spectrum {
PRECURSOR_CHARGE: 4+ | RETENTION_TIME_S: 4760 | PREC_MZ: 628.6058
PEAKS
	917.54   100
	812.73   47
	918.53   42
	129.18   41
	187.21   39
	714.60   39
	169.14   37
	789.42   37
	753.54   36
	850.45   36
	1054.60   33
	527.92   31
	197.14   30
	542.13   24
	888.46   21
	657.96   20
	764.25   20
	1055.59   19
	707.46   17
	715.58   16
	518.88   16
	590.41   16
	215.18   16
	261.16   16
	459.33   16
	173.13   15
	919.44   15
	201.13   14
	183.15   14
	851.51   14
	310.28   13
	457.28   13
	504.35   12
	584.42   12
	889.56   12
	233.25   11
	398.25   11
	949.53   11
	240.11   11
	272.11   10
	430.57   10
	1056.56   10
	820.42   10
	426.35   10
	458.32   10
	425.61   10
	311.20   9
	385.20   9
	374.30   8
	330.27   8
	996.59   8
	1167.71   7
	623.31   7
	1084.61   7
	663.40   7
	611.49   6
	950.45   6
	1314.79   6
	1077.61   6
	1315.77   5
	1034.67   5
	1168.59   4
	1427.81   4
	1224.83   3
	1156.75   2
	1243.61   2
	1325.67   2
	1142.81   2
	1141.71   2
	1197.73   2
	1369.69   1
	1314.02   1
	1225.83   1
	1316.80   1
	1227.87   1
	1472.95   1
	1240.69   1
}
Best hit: STTLEKEVPVIFIHPLNTGLFR
Conf.: confident
Modifications: none
Monoisotopic mass: 2510.3897 Da
Error: +1.7 ppm
Explained intensity: 49%
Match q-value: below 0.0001
Protein: Ral GTPase-activating protein subunit beta (Ralgapb, Q8BQZ4)
Residues: 1372-1393
Organism: Mus musculus
Labelled peaks: 707.46 = y6 | 820.42 = y7 | 917.54 = y8 | 459.33 = y8²⁺ | 1054.60 = y9 | 527.92 = y9²⁺ | 1167.71 = y10 | 584.42 = y10²⁺ | 1314.79 = y11 | 657.96 = y11²⁺ | 1427.81 = y12 | 714.60 = y12²⁺ | 764.25 = y13²⁺ | 812.73 = y14²⁺ | 542.13 = y14³⁺ | 789.42 = b7 | 888.46 = b8 | 1084.61 = b10 | 1197.73 = b11 | 272.11 = b3-H2O | 385.20 = b4-H2O | 590.41 = b11-H2O²⁺ | 889.56 = b8 13C | 918.53 = y8 13C | 1055.59 = y9 13C | 1168.59 = y10 13C | 1315.77 = y11 13C

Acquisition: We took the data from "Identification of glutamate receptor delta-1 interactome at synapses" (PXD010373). Organism of origin: Mus musculus. Sample details: strain: Swiss; material: brain synaptic membrane fraction; time: postnatal day 15; extract: immunoprecipitation, on-bead tryptic digest. Cleaved with trypsin. Instrument used: Orbitrap Fusion Lumos. Fragmentation used: HCD. MS2 resolution: low (0.5 m/z tolerance).